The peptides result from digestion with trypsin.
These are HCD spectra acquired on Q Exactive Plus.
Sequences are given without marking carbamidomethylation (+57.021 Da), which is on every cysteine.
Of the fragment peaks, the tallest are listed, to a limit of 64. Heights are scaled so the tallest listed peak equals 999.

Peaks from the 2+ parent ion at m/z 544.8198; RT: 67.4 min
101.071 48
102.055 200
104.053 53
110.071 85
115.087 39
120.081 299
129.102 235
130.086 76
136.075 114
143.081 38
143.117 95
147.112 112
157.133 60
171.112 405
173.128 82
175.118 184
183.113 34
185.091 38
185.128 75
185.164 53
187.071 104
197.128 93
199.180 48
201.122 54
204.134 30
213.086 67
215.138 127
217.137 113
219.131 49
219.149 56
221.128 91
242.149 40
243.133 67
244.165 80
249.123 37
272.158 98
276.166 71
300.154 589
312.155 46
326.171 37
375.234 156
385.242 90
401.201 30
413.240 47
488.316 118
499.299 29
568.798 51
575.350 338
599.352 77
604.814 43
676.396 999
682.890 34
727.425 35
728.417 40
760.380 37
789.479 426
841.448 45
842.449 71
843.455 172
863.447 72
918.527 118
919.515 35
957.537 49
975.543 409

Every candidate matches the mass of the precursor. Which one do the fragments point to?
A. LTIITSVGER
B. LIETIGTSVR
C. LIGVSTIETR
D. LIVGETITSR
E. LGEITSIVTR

E - LGEITSIVTR. The counts of b and y ions that match are 3 for A, 3 for B, 3 for C, 2 for D and 12 for E.

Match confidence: 99%
Annotated peaks: immonium E at 102.055 | a2+ at 143.117 | b2+ at 171.112 | internal SI-CO at 173.128 | y1+ at 175.118 | internal SI-H2O at 183.113 | internal GE at 187.071 | internal IT-H2O at 197.128 | internal SI at 201.122 | internal IT at 215.138 | internal EI at 243.133 | a3+ at 272.158 | y2+ at 276.166 | b3+ at 300.154 | y3+ at 375.234 | a4+ at 385.242 | internal GEIT at 401.201 | b4+ at 413.240 | y4+ at 488.316 | y5+ at 575.350 | y6+ at 676.396 | y7+ at 789.479 | y8+ at 918.527 | y9-H2O+ at 957.537 | y9+ at 975.543